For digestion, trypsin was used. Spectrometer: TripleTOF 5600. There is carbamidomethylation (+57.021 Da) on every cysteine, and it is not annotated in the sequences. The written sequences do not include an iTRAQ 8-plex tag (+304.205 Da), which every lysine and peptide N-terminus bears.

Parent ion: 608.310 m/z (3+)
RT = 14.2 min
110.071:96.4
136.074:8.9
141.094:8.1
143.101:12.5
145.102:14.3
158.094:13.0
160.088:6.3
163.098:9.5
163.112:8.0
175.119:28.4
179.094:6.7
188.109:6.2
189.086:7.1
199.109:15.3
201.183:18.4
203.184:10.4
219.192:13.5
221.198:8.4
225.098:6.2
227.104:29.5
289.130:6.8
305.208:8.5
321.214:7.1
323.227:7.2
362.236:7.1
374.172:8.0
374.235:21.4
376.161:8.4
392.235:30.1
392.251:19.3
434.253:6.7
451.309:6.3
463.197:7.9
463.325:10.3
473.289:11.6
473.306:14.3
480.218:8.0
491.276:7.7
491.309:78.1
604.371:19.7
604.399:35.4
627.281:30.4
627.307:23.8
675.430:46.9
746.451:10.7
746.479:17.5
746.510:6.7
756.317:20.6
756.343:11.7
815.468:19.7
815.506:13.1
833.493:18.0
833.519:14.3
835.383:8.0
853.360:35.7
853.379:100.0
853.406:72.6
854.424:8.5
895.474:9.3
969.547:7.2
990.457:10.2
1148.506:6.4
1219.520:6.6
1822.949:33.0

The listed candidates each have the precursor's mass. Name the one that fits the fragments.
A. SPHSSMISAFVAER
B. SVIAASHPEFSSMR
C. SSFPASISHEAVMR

B; SVIAASHPEFSSMR. Matched b and y ions by option: 2 for A, 13 for B and 2 for C.

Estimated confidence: 99%
Peak assignments:
- y1, 175.12
- y4, 480.22
- y5, 627.28
- y6, 756.34
- y7, 853.38
- y8, 990.46
- y10, 1148.51
- y11, 1219.52
- b1, 392.25
- b2, 491.31
- b3, 604.40
- b4, 675.43
- b5, 746.48
- b6, 833.49
- y1-NH3, 158.09
- y2-NH3, 289.13
- y3-NH3, 376.16
- y4-NH3, 463.20
- y7-H2O, 835.38
- b2-H2O, 473.31
- b6-H2O, 815.51
- a2, 463.33
- internal SH, 225.10
- imm. H, 110.07
- cleaved tag, 305.21